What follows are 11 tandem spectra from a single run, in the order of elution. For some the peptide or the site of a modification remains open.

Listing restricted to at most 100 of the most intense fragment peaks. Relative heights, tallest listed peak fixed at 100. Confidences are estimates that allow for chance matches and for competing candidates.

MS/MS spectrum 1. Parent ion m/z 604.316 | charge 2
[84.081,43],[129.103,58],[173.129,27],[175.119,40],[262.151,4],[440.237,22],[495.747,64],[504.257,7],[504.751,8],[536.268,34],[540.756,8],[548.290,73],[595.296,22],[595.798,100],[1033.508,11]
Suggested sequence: KMFPNGALSSR
Probability: 0.70
Matched peaks: 84.081 is immonium K-NH3; 175.119 is y1+; 262.151 is y2+; 504.257 is b4+; 595.798 is parent-NH3++; 1033.508 is b10+

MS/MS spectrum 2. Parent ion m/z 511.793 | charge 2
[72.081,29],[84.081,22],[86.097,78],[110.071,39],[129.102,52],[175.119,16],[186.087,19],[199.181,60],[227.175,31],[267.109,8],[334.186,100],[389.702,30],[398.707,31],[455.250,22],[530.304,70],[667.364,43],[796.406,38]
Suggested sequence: LLEHGAQVR
Probability: 0.85
PTMs: none
Elemental formula: C44H75N15O13
Monoisotopic mass: 1021.5669 Da
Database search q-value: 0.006
Protein's organism: Pseudomonas putida
Matched peaks: 72.081 is immonium V; 86.097 is immonium L/I; 110.071 is immonium H; 175.119 is y1+; 199.181 is a2+; 227.175 is b2+; 267.109 is internal EH; 334.186 is y6++; 389.702 is y7-H2O++; 398.707 is y7++; 455.250 is y8++; 530.304 is y5+; 667.364 is y6+; 796.406 is y7+

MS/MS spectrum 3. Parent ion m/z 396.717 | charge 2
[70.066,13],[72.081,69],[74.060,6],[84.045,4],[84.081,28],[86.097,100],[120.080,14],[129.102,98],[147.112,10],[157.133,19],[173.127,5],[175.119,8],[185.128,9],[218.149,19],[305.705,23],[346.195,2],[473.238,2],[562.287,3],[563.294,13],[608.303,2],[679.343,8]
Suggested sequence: LAMSKDK
Probability: 0.30
Next best: LADFQAK 0.30; IAASMATK 0.15
Matched peaks (first sequence): 84.081 is immonium K-NH3; 86.097 is immonium L/I; 129.102 is y1-H2O+; 147.112 is y1+; 157.133 is a2+; 185.128 is b2+; 608.303 is y5+; 679.343 is y6+

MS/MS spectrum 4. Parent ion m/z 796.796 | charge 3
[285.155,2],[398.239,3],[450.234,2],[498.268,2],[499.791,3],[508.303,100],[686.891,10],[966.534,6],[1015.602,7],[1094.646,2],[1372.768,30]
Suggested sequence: no peptide assigned

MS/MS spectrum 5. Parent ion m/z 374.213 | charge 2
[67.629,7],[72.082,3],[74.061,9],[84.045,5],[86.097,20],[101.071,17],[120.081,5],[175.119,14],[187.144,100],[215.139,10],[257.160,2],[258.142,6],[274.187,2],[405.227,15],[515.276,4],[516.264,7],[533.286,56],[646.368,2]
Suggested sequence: TLMAVGR
Probability: 0.30
Next best: TIMAVGR 0.30; LTGMAVR 0.15
Matched peaks (first sequence): 72.082 is immonium V; 74.061 is a1+; 86.097 is immonium L/I; 175.119 is y1+; 187.144 is a2+; 215.139 is b2+; 516.264 is y5-NH3+; 533.286 is y5+; 646.368 is y6+

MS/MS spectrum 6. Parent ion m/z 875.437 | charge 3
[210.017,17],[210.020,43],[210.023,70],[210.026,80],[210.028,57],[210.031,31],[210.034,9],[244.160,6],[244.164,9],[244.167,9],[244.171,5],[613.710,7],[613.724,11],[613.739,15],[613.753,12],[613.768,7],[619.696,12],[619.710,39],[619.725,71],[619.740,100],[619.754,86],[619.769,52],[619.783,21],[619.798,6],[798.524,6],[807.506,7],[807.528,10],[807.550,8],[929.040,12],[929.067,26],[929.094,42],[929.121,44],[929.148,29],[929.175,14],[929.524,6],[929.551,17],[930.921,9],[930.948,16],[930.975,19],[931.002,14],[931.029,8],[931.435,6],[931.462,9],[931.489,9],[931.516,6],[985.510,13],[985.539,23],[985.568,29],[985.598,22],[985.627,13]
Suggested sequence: no confident match

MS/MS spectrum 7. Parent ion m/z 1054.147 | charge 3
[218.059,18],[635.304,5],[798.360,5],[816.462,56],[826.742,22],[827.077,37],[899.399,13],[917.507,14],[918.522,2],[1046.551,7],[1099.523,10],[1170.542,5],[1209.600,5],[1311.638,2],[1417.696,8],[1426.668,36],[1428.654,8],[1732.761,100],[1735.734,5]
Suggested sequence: unknown

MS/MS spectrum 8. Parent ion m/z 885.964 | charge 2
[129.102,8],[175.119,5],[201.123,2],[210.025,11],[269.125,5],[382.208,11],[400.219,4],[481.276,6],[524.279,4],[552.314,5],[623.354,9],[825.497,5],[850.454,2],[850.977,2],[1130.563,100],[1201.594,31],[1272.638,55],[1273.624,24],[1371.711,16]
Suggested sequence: GAGTLVAAPSGQLALC[Carbamidomethyl]ER
Probability: 0.90
PTMs: carbamidomethylation on C16
Elemental formula: C74H127N23O25S
Monoisotopic mass: 1769.9094 Da
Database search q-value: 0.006
Protein's organism: Pseudomonas putida
Matched peaks: 175.119 is y1+; 269.125 is b4-H2O+; 382.208 is b5-H2O+; 400.219 is b5+; 481.276 is b6-H2O+; 552.314 is b7-H2O+; 623.354 is b8-H2O+; 1130.563 is y10+; 1201.594 is y11+; 1272.638 is y12+; 1371.711 is y13+

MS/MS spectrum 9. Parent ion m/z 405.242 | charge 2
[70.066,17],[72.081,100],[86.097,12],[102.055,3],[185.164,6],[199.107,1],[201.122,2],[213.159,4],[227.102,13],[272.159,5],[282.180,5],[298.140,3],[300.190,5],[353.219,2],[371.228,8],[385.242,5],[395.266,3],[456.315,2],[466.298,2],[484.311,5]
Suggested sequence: unknown

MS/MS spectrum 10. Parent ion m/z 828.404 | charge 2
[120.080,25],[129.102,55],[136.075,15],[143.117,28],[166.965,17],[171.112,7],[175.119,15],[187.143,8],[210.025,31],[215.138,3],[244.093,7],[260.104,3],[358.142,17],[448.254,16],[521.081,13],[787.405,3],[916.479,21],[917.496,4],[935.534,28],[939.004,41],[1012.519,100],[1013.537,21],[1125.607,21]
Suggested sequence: unassigned

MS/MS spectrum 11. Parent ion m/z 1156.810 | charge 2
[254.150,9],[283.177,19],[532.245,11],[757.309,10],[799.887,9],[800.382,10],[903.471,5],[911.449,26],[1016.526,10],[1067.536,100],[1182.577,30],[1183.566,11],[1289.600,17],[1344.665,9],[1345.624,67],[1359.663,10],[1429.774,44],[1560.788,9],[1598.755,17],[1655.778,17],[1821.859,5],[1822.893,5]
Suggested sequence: unidentified

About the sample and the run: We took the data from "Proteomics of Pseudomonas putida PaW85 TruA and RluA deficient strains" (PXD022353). Organism(s): Pseudomonas putida KT2440. Recorded for this sample: strain: PaW85 (KT2440 isogenic); material: whole cells; genotype: wild type; medium: M9 glucose + casamino acids; time: mid-log phase. Protein cleavage by trypsin. Acquisition instrument: LTQ Orbitrap XL.